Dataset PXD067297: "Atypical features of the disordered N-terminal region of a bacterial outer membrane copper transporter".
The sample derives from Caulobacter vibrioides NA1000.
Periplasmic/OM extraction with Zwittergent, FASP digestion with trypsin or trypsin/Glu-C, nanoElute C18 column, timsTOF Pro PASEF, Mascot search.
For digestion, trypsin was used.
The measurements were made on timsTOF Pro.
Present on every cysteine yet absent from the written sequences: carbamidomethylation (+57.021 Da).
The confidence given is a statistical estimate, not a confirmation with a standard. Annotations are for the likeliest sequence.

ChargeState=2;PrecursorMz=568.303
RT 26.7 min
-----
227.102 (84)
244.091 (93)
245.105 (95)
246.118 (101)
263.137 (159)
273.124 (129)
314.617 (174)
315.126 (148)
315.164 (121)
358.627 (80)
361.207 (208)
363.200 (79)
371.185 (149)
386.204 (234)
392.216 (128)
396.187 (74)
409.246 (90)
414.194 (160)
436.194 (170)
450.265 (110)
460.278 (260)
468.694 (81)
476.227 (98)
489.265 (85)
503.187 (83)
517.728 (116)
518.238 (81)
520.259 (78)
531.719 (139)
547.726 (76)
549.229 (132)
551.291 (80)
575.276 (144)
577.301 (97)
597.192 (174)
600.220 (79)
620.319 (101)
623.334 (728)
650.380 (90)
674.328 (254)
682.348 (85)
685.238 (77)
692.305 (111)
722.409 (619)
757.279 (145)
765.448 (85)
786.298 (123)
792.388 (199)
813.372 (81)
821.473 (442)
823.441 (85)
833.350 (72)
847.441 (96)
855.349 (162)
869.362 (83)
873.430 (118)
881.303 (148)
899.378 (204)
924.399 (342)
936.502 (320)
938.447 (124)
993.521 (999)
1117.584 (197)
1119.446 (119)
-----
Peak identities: internal AGD = 244.091, b_4+ = 315.126, y_3+ = 361.207, a_5+ = 386.204, b_5-H2O+ = 396.187, b_5+ = 414.194, y_4+ = 460.278, y_5+ = 623.334, y_6+ = 722.409, y_7+ = 821.473, y_8+ = 936.502, y_9+ = 993.521
Assignment: AAGDVVYVVDK
Match confidence: 99%
Molecular formula: C51H82N12O17 | Explained intensity: 40% | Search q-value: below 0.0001 | Protein: Beta-barrel assembly machine (BAM) protein BamB (bamB, A0A0H3C8T6) | Protein's organism: Caulobacter vibrioides | Peptide ends: one end was not made by the enzyme